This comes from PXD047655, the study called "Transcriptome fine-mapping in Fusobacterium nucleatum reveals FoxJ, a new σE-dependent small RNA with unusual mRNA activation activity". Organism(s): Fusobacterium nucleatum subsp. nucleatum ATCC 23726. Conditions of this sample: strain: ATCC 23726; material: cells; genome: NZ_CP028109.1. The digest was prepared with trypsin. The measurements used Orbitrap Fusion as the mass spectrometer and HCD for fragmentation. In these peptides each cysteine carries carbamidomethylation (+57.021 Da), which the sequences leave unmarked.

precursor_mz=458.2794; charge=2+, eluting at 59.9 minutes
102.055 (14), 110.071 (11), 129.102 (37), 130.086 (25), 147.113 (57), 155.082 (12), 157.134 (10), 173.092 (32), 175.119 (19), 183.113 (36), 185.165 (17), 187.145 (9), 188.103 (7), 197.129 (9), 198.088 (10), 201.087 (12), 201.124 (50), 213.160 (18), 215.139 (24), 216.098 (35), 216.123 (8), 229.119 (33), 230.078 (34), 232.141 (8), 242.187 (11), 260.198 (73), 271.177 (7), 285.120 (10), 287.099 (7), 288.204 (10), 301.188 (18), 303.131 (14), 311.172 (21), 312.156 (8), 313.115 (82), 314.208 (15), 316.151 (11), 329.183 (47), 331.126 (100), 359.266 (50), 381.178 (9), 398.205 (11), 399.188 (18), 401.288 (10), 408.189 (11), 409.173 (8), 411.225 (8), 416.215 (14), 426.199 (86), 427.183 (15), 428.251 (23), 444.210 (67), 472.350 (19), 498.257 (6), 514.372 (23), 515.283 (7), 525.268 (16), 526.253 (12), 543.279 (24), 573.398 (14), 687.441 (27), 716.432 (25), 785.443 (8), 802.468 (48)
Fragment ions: y1-H2O+ 129.102, y1-NH3+ 130.086, y1+ 147.113, a2+ 201.124, b2+ 229.119, y2-H2O+ 242.187, y2+ 260.198, NTL-H2O internal 311.172, DNT-H2O internal 313.115, TLV internal 314.208, NTL internal 329.183, DNT internal 331.126, y3+ 359.266, a4+ 416.215, b4-H2O+ 426.199, b4-NH3+ 427.183, NTLV internal 428.251, b4+ 444.210, y4+ 472.350, y5+ 573.398, y6+ 687.441, y7-NH3+ 785.443, y7+ 802.468
Peptide: IDNTLVLK 99%
PTMs: none | Calculated mass: 914.5437 Da | Matched intensity: 61% | Bonds covered: 7 of 7 | Neutral mass: 914.544 Da | Residues the ladder does not order: none